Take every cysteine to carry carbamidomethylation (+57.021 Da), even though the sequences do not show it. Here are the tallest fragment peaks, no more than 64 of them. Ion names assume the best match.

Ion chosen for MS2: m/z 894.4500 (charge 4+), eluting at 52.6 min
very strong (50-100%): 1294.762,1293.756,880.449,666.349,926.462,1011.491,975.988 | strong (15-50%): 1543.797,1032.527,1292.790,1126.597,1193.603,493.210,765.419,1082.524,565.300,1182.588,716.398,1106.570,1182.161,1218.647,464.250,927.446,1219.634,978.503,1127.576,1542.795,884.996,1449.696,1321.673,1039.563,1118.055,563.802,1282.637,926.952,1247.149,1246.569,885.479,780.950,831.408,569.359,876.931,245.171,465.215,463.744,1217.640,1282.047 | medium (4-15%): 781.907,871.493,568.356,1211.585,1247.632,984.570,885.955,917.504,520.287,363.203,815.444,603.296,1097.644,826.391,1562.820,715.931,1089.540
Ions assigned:
y3+ +STR	363.203
y4+ +T	464.250
y5+ +T	565.300
y6+ +T	666.349
y7+ +V	765.419
y8+ +D	880.449
y9+ +M	1011.491
y10+ +A	1082.524
y11+ +E	1211.585
b9+	926.462
b9++	463.744
b10+ +L	1039.563
b10++	520.287
b11+ +S	1126.597
b11++	563.802
b16++	876.931
b18++ +VV	975.988
b19++ +L	1032.527
b22++ +GGG	1118.055
b24+++ +QE	831.408
Ranked matches: {"TERPVNSAALSPNYDHVVLGGGQEAMDVTTTSTR isolated at M+1": "strong, 85%", "none of these": "very weak, 15%"}
Modified residues: none
Explained intensity: 41%
Order not shown by the fragments: T1-A9, P12-H16, S32-R34

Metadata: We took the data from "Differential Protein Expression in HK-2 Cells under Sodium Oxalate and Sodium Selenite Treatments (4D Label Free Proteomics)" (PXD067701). Sample species: Homo sapiens. Proteins were proteolysed with trypsin. MS2 spectra: HCD, acquired on Q Exactive.